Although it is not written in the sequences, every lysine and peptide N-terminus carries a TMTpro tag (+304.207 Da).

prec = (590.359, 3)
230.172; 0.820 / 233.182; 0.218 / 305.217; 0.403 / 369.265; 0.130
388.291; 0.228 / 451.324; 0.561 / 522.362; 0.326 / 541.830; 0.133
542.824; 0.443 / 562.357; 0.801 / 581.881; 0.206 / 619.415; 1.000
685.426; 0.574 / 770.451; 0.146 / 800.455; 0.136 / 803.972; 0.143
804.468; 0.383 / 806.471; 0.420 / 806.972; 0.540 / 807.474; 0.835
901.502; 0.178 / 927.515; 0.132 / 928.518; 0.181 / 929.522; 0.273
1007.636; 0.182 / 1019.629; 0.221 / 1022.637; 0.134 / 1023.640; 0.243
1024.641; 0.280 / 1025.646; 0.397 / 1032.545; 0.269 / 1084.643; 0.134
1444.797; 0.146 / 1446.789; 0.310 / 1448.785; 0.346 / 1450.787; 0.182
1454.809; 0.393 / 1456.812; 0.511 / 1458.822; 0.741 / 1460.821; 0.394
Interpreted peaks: whole tag (305.22) | b1^2+ (369.27) | y1 (451.32) | y2 (522.36) | b4^2+ (542.82) | y3 (685.43) | y4 (800.46) | y5 (901.50) | y6 (1032.55) | b4 (1084.64)
Interpretation: KMTDYAK [very high, 99%]
Modified residues: only the fixed ones
Explained intensity: 22%
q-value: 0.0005
Source protein: 26S proteasome non-ATPase regulatory subunit 8 (Psmd8, Q9CX56)
Organism: Mus musculus
Observed mass: 1768.055 Da

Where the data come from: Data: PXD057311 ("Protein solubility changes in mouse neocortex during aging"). The sample was sourced from Mus musculus. Sample conditions: run type: fraction series; material: neocortex; fraction: basic pH fraction 20. The peptides come from proteins digested with trypsin. The mass spectrometer used was Orbitrap Exploris 480, with HCD as the fragmentation method.